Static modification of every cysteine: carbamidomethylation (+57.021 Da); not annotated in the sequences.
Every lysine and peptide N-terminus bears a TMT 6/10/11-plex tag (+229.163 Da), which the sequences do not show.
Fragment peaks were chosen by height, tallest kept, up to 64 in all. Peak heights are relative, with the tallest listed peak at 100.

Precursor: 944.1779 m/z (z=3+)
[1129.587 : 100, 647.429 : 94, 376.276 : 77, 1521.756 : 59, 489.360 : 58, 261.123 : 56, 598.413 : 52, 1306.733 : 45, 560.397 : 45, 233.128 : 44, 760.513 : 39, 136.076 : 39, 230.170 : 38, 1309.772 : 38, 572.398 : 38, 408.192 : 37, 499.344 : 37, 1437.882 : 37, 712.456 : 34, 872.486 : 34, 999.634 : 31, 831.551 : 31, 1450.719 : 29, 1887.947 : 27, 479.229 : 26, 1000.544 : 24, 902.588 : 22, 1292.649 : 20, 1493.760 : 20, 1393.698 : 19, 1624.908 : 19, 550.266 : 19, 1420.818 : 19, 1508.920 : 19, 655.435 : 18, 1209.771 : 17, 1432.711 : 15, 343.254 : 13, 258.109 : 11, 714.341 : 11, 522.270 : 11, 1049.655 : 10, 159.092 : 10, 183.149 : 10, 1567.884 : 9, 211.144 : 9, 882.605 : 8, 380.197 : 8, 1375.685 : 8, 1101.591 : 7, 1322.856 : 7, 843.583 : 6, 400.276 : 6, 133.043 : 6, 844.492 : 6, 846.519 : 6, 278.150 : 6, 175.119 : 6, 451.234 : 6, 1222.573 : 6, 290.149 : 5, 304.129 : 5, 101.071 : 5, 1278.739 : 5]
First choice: IGVVGGCQEYTGAPYFAAISALK (confidence 0.99)
Calculated monoisotopic mass: 2829.5141 Da
Mass error: -0.8 ppm
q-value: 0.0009
Protein: ATP-dependent (S)-NAD(P)H-hydrate dehydratase (NAXD, Q8IW45)
Location: 76-98
Observed mass: 2829.512 Da
Peak labels:
[1129.587 : 100 <b9>, 647.429 : 94 <y4>, 376.276 : 77 <y1>, 1521.756 : 59 <b13>, 489.360 : 58 <y2>, 261.123 : 56 <internal PY>, 598.413 : 52 <b4>, 1306.733 : 45 <?>, 560.397 : 45 <y3>, 233.128 : 44 <internal PY-CO>, 760.513 : 39 <y5>, 136.076 : 39 <imm Y>, 230.170 : 38 <tag ion>, 1309.772 : 38 <y10>, 572.398 : 38 <?>, 408.192 : 37 <internal PYF>, 499.344 : 37 <b3>, 1437.882 : 37 <?>, 712.456 : 34 <b6>, 872.486 : 34 <b7>, 999.634 : 31 <?>, 831.551 : 31 <y6>, 1450.719 : 29 <b12>, 1887.947 : 27 <?>, 479.229 : 26 <internal APYF>, 1000.544 : 24 <b8>, 902.588 : 22 <y7>, 1292.649 : 20 <b10>, 1493.760 : 20 <a13>, 1393.698 : 19 <b11>, 1624.908 : 19 <?>, 550.266 : 19 <internal PYFAA>, 1420.818 : 19 <?>, 1508.920 : 19 <?>, 655.435 : 18 <b5>, 1209.771 : 17 <?>, 1432.711 : 15 <b12-H2O>, 343.254 : 13 <b1>, 258.109 : 11 <internal QE>, 714.341 : 11 <?>, 522.270 : 11 <?>, 1049.655 : 10 <y8>, 159.092 : 10 <?>, 183.149 : 10 <?>, 1567.884 : 9 <?>, 211.144 : 9 <?>, 882.605 : 8 <?>, 380.197 : 8 <?>, 1375.685 : 8 <b11-H2O>, 1101.591 : 7 <a9>, 1322.856 : 7 <?>, 843.583 : 6 <?>, 400.276 : 6 <b2>, 133.043 : 6 <imm C(cam)>, 844.492 : 6 <a7>, 846.519 : 6 <?>, 278.150 : 6 <?>, 175.119 : 6 <?>, 451.234 : 6 <?>, 1222.573 : 6 <?>, 290.149 : 5 <internal FAA>, 304.129 : 5 <?>, 101.071 : 5 <imm Q>, 1278.739 : 5 <?>]

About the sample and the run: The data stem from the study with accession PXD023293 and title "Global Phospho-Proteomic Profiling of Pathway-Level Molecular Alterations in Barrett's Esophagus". Organism: Homo sapiens. The sample: material: esophageal biopsy; multiplexed: Barrett's esophagus, paired adjacent normal and non-Barrett's control biopsies. The protein sample was treated with trypsin for digestion. MS/MS acquired on Q Exactive HF-X. Fragment m/z values are singly charged equivalents where a charge could be assigned, and as recorded otherwise.